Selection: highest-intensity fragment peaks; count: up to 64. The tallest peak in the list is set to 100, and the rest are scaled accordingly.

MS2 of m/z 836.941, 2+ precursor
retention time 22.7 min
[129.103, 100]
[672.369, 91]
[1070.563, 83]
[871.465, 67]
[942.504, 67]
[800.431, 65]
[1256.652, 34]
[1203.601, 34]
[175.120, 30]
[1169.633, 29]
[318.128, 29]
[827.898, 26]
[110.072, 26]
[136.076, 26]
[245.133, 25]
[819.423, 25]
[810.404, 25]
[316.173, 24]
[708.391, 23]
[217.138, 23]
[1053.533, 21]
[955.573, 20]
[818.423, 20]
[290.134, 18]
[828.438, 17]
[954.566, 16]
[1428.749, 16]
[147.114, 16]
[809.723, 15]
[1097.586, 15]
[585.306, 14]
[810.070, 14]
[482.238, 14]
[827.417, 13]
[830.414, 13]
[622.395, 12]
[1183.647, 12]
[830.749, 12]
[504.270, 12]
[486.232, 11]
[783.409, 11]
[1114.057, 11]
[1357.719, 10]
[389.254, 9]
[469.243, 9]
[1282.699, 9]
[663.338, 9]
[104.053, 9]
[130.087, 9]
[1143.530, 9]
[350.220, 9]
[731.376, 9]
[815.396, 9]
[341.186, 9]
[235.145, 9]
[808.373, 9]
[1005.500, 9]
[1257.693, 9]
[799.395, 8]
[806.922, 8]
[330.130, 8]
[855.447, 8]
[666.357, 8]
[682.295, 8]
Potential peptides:
- MLATSVQAAQPADITR (99%)
PTMs: none | Chemical formula: C70H121N21O24S | Calculated mass: 1671.8614 Da | Source protein: Peptidase, M16 family (DVU_1430, Q72C54) | Protein positions: 15-30 | Protein's organism: Nitratidesulfovibrio vulgaris | Precursor neutral mass: 1671.867 Da | Residues the ladder does not order: M1-L2, P11-D13, I14-T15
Interpreted peaks:
[129.103, 100] = none
[672.369, 91] = y6
[1070.563, 83] = y10
[871.465, 67] = y8
[942.504, 67] = y9
[800.431, 65] = y7
[1256.652, 34] = y12
[1203.601, 34] = none
[175.120, 30] = y1
[1169.633, 29] = y11
[318.128, 29] = none
[827.898, 26] = none
[110.072, 26] = none
[136.076, 26] = none
[245.133, 25] = b2
[819.423, 25] = none
[810.404, 25] = none
[316.173, 24] = b3
[708.391, 23] = none
[217.138, 23] = a2
[1053.533, 21] = y10-NH3
[955.573, 20] = none
[818.423, 20] = none
[290.134, 18] = none
[828.438, 17] = precursor-NH3 2+
[954.566, 16] = none
[1428.749, 16] = y14
[147.114, 16] = none
[809.723, 15] = none
[1097.586, 15] = none
[585.306, 14] = none
[810.070, 14] = none
[482.238, 14] = none
[827.417, 13] = none
[830.414, 13] = none
[622.395, 12] = none
[1183.647, 12] = none
[830.749, 12] = none
[504.270, 12] = none
[486.232, 11] = b5-H2O
[783.409, 11] = y7-NH3
[1114.057, 11] = none
[1357.719, 10] = y13
[389.254, 9] = y3
[469.243, 9] = none
[1282.699, 9] = none
[663.338, 9] = none
[104.053, 9] = imm M
[130.087, 9] = none
[1143.530, 9] = none
[350.220, 9] = none
[731.376, 9] = b7
[815.396, 9] = none
[341.186, 9] = none
[235.145, 9] = none
[808.373, 9] = none
[1005.500, 9] = none
[1257.693, 9] = none
[799.395, 8] = none
[806.922, 8] = none
[330.130, 8] = none
[855.447, 8] = b9-H2O
[666.357, 8] = none
[682.295, 8] = none

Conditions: The study covers Nitratidesulfovibrio vulgaris str. Hildenborough and Methanococcus maripaludis S2. Sample conditions: material: whole cells; medium: CCMA medium, anaerobic, 37 °C; time: stationary phase. Proteins were subjected to digestion with trypsin. Setup: Orbitrap Exploris 480, HCD.